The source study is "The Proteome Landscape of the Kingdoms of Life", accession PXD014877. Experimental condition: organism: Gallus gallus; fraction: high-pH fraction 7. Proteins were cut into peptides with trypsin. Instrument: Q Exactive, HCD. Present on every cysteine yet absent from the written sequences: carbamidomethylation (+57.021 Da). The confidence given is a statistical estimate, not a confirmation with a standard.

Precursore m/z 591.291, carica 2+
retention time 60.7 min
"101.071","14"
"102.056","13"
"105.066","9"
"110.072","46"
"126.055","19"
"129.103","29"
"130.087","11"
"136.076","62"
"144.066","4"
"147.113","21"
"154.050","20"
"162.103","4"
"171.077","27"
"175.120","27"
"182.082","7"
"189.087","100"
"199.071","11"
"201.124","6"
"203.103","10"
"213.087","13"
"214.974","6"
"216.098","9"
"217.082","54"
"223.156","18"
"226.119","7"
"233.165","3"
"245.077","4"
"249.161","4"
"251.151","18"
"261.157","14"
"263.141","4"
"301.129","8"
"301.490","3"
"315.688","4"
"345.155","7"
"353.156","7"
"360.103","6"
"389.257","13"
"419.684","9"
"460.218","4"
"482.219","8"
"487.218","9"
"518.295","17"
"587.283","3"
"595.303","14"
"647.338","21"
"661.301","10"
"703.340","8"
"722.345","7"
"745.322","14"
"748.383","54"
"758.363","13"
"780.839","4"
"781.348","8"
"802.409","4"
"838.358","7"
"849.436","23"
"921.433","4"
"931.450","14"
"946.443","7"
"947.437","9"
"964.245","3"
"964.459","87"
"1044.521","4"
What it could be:
#1 HLCAIYYNK	99%
Chemical formula: C54H80N14O14S; Matched intensity: 26%; Source protein: Phenylalanine--tRNA ligase beta subunit (FARSB, Q5ZJ61); Residues: 497-505; Measured neutral mass: 1180.567 Da; Stretches of unproven order: C3-A4
Fragment annotation: 110.072 [H immonium], 129.103 [y1-H2O], 130.087 [y1-NH3], 136.076 [Y immonium], 147.113 [y1], 223.156 [a2], 251.151 [b2], 261.157 [y2], 482.219 [b4], 587.283 [y4], 595.303 [b5], 758.363 [b6], 921.433 [b7], 1044.521 [y8]